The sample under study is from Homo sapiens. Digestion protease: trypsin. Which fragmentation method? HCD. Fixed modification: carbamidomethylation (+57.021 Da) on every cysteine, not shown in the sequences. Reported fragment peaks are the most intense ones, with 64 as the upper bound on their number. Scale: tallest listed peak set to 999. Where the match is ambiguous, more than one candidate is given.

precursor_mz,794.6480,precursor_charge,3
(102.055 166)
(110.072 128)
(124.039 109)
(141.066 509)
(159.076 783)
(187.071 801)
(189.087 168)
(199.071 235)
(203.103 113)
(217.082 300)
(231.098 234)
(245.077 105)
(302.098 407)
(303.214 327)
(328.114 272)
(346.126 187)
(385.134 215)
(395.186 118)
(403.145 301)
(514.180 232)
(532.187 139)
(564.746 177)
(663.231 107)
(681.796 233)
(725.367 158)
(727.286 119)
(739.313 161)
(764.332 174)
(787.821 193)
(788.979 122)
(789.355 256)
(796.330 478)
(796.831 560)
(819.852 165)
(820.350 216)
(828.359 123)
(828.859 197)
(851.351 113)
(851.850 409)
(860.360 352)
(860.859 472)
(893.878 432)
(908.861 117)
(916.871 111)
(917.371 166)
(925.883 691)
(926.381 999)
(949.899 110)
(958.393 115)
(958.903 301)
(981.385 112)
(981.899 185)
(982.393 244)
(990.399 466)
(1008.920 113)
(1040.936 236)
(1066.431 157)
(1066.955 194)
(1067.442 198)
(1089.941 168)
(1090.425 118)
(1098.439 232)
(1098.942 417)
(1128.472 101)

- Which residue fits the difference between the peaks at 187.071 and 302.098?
  The gap equals 115.027 and corresponds to aspartate (D), which has a residue mass of 115.027.

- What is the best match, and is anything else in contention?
  GEDTEMQNDSFHSDSHM(ox)DRK
Assignment confidence: secure

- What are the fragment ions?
  303.21 -> y2+, 395.19 -> y6++, 564.75 -> y9++, 681.80 -> y11++, 739.31 -> y12++, 796.33 -> y13++, 860.36 -> y14++, 925.88 -> y15++, 990.40 -> y16++, 1040.94 -> y17++, 1098.44 -> y18++, 187.07 -> b2+, 302.10 -> b3+, 403.15 -> b4+, 532.19 -> b5+, 663.23 -> b6+, 725.37 -> y6-CH4SO+, 764.33 -> y13-CH4SO++, 787.82 -> y13-NH3++, 828.36 -> y14-CH4SO++, 851.35 -> y14-H2O++, 851.85 -> y14-NH3++, 893.88 -> y15-CH4SO++, 916.87 -> y15-H2O++, 917.37 -> y15-NH3++, 981.39 -> y16-H2O++, 981.90 -> y16-NH3++, 1008.92 -> y17-CH4SO++, 385.13 -> b4-H2O+, 514.18 -> b5-H2O+, 159.08 -> a2+, 788.98 -> precursor-NH3+++, 189.09 -> internal DT-CO, 199.07 -> internal DT-H2O, 203.10 -> internal TE-CO, 217.08 -> internal DT, 231.10 -> internal TE, 245.08 -> internal ED, 328.11 -> internal EDT-H2O, 346.13 -> internal EDT, 102.06 -> Imm-E, 110.07 -> Imm-H, 796.83 -> y13++ M+1, 828.86 -> y14-CH4SO++ M+1, 860.86 -> y14++ M+1, 926.38 -> y15++ M+1, 982.39 -> y16-NH3++ M+1, 1098.94 -> y18++ M+1